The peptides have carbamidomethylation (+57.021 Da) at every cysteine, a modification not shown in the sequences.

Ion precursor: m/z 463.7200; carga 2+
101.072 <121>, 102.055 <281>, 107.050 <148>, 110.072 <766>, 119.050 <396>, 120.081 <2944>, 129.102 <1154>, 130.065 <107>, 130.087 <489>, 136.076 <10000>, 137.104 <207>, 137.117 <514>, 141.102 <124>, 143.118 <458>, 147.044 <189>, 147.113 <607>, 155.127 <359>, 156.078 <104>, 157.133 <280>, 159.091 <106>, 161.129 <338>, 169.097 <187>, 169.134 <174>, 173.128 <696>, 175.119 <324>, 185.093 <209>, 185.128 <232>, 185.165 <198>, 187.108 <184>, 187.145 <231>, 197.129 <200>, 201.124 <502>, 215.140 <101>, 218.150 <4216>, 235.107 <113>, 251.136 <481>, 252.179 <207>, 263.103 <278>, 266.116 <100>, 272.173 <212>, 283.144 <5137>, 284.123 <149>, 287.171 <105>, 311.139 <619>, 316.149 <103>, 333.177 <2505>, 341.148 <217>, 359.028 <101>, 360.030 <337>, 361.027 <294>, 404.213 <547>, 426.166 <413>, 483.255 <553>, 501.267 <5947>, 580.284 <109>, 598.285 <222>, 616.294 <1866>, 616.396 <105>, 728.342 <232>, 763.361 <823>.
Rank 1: YFDPAN(+0.98)AK
Probability: 99%
Mods: deamidation on N6
Theoretical neutral mass: 925.4181 Da
Precursor mass error: +7.9 ppm
From protein: Protein mono-ADP-ribosyltransferase PARP16 (PARP16, Q8N5Y8)
Species: Homo sapiens
Precursor neutral mass: 925.425 Da
Order not shown by the fragments: none
Fragment ions: 120.081 -> immonium F | 129.102 -> y1-H2O | 130.087 -> y1-NH3 | 136.076 -> immonium Y | 141.102 -> int. PA-CO | 147.113 -> y1 | 169.097 -> int. PA | 201.124 -> y2-NH3 | 218.150 -> y2 | 235.107 -> int. FD-CO | 251.136 -> y5++ | 263.103 -> int. FD | 283.144 -> a2 | 284.123 -> int. DPA | 311.139 -> b2 | 316.149 -> y3-NH3 | 333.177 -> y3 | 404.213 -> y4 | 426.166 -> b3 | 501.267 -> y5 | 598.285 -> y6-H2O | 616.294 -> y6 | 763.361 -> y7

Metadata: Taxon: Homo sapiens. Sample conditions: material: formalin-fixed paraffin-embedded tumor tissue; clinical group: diffuse large B-cell lymphoma; mixed: patient tumor and super-SILAC cell line standard; extract: tryptic peptides, strong anion exchange fractionation. Fragmentation mode: HCD.